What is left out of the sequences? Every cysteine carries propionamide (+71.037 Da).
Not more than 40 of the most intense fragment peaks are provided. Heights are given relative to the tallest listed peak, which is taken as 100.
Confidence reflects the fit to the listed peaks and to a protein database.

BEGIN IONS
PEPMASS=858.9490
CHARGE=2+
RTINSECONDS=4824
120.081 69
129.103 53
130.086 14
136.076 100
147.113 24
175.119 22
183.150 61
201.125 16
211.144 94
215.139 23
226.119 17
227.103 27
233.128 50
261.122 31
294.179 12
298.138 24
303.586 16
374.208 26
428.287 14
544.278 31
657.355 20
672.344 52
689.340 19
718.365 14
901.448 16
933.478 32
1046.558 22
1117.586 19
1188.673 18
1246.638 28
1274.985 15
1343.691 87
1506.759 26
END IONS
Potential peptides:
* LPYPEAIFEISYFK: confident, 99%
Intensity explained: 84%; Cleavages seen: 10 of 13; Protein: NAD-dependent protein deacetylase sirtuin-2 (SIRT2, F6QK60); Protein positions: 179-192; Order taken from the database: L1-P2, F8-E9, S11-Y12
Ions assigned: 120.081 is imm. F, 129.103 is y1-H2O, 130.086 is y1-NH3, 136.076 is imm. Y, 147.113 is y1, 183.150 is a2, 201.125 is int. IS, 211.144 is b2, 227.103 is int. PE, 233.128 is int. PY-CO, 261.122 is int. PY, 294.179 is y2, 298.138 is int. PEA, 374.208 is b3, 544.278 is y4, 657.355 is y5, 672.344 is y11 2+, 933.478 is y7, 1046.558 is y8, 1117.586 is y9, 1246.638 is y10, 1343.691 is y11, 1506.759 is y12

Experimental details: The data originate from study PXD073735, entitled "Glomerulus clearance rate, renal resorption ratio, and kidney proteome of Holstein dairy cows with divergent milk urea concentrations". The sample analysed here came from Bos taurus. Conditions of this sample: strain: German Holstein; material: kidney cortex and medulla; medium: total mixed ration, 15% crude protein. The peptides come from proteins digested with trypsin. The instrument used was Q Exactive HF.